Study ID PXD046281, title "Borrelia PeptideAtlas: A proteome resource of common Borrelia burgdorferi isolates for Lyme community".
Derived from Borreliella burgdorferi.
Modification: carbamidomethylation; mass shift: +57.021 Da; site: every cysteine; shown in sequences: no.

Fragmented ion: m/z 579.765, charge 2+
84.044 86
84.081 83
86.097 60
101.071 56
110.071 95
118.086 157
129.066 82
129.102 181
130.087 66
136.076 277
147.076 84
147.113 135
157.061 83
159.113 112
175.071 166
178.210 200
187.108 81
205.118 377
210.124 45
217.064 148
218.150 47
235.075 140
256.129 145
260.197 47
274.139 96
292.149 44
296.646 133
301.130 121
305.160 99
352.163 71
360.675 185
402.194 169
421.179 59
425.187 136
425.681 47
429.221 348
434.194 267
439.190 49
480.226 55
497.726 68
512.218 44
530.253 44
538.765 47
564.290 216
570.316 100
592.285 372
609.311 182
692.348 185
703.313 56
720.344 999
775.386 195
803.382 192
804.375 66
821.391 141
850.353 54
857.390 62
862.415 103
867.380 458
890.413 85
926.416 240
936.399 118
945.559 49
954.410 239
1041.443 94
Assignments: 118.086 (y1); 205.118 (y2); 292.149 (y3); 439.190 (y4); 429.221 (b4); 592.285 (b5); 296.646 (b5^2); 720.344 (b6); 360.675 (b6^2); 867.380 (b7); 434.194 (b7^2); 954.410 (b8); 1041.443 (b9); 187.108 (y2-H2O); 274.139 (y3-H2O); 421.179 (y4-H2O); 703.313 (b6-NH3); 352.163 (b6-NH3^2); 803.382 (b7-CH4SO); 850.353 (b7-NH3); 425.187 (b7-H2O^2); 425.681 (b7-NH3^2); 890.413 (b8-CH4SO); 936.399 (b8-H2O); 512.218 (b9-H2O^2); 564.290 (a5); 692.348 (a6); 926.416 (a8); 147.076 (int(SS-CO)); 157.061 (int(SS-H2O)); 175.071 (int(SS)); 217.064 (int(M(ox)S-H2O)); 235.075 (int(M(ox)S)); 84.044 (imm Q-NH3); 101.071 (imm Q); 136.076 (imm Y); 804.375 (b7-CH4SO iso1)
Best candidate: RTGNYQM(ox)SSV, probability 99%
Formula: C46H75N15O18S | Explained intensity: 70% | Backbone bonds with an ion: 6 of 9 | Order taken from the database: R1-N4